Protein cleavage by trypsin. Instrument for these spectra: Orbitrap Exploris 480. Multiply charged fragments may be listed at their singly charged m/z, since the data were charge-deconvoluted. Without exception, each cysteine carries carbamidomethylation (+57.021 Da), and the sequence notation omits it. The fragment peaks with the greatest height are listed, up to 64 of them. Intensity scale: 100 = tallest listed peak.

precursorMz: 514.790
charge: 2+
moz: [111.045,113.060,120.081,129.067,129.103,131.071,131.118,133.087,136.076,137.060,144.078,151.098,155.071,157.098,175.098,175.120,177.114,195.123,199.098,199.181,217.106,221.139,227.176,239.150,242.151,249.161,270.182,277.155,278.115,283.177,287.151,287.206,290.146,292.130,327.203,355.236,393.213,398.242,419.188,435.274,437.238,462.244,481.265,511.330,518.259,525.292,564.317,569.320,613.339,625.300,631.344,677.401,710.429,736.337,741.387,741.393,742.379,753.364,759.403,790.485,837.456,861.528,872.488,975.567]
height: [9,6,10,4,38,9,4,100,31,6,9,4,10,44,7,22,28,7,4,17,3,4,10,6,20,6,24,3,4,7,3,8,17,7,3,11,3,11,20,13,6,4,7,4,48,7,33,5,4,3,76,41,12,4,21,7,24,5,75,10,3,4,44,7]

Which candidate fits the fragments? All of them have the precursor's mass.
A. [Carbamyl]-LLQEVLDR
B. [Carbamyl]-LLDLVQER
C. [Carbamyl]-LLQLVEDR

Answer: C

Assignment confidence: 85%
What each peak is: 175.12 [y1 +R]; 290.15 [y2 +D]; 419.19 [y3 +E]; 518.26 [y4 +V]; 631.34 [y5 +L]; 759.40 [y6 +Q]; 872.49 [y7 +L]; 157.10 [b1 +[Carbamyl]-L]; 270.18 [b2 +L]; 398.24 [b3 +Q]; 511.33 [b4 +L]; 613.34 [y5-18]; 741.39 [y6-18]; 742.38 [y6-17]; 129.10 [a1]; 242.15 [internal LQ]; 355.24 [internal LQL]